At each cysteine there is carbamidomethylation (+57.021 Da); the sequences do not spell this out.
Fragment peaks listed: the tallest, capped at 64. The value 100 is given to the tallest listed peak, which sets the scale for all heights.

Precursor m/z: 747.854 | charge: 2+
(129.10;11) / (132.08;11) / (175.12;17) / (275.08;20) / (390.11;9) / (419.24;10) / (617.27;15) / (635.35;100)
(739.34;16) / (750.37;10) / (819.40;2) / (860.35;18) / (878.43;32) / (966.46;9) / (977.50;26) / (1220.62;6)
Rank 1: NCDKVQDPYSLR
ID confidence: confident
Also possible: none
Chemical formula: C62H99N19O22S
Calculated monoisotopic mass: 1493.6933 Da
Explained intensity: 86%
Bonds covered: 7 of 11
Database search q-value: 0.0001
Taxon: Pseudomonas putida
Neutral mass: 1493.693 Da
Explained peaks:
(129.10;11) "?" / (132.08;11) "?" / (175.12;17) "y1" / (275.08;20) "b2" / (390.11;9) "b3" / (419.24;10) "?" / (617.27;15) "b5" / (635.35;100) "y5"
(739.34;16) "precursor-NH3^2" / (750.37;10) "y6" / (819.40;2) "?" / (860.35;18) "b7" / (878.43;32) "y7" / (966.46;9) "?" / (977.50;26) "y8" / (1220.62;6) "y10"

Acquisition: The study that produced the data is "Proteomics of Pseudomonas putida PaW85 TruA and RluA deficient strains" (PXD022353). The material is from Pseudomonas putida KT2440. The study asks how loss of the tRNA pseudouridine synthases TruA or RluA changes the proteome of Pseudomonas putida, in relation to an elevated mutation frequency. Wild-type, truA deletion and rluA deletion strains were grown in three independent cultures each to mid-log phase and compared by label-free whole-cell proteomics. Conditions of this sample: strain: PaW85 (KT2440 isogenic); material: whole cells; genotype: truA deletion; medium: M9 glucose + casamino acids; time: mid-log phase. The proteins were cleaved with trypsin. Source instrument: LTQ Orbitrap XL.